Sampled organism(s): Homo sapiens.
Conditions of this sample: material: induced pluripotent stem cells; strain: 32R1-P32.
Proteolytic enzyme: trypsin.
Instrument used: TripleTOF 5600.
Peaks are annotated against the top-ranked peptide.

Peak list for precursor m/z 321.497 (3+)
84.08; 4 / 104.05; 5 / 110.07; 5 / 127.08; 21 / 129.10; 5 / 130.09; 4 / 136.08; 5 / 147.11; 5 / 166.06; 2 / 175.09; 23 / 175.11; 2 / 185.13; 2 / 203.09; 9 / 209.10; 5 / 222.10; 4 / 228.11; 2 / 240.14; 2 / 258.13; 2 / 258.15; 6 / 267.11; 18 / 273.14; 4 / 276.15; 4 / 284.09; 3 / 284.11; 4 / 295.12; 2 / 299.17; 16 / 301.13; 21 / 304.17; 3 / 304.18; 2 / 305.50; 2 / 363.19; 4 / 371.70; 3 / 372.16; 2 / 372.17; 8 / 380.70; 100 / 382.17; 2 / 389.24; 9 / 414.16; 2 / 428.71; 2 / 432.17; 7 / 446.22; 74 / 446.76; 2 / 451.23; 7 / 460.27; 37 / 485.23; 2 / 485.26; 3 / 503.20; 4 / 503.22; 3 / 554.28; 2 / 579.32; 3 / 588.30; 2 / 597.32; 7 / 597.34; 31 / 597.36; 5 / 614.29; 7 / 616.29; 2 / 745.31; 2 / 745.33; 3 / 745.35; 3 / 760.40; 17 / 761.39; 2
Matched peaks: y1 +K = 147.11, y2 +E = 276.15, y3 +L = 389.24, y4 +A = 460.27, y5 +H = 597.34, y5++ = 299.17, y6 +Y = 760.40, y6++ = 380.70, y7++ +M = 446.22, b2 +AM = 203.09, y1-H2O = 129.10, y1-NH3 = 130.09, y2-H2O = 258.15, y5-H2O = 579.32, y6-H2O++ = 371.70, a2 = 175.09, internal HA = 209.10, internal YH-CO = 273.14, internal YH = 301.13, internal MYH = 432.17, internal HALE = 451.23, imm. K-NH3 = 84.08, imm. M = 104.05, imm. H = 110.07, imm. Y = 136.08
Putative IDs: {"AMYHALEK": "very strong"}
PTMs: none | Share of listed intensity explained: 75% | Organism: Homo sapiens | Measured neutral mass: 961.469 Da | Stretches of unproven order: none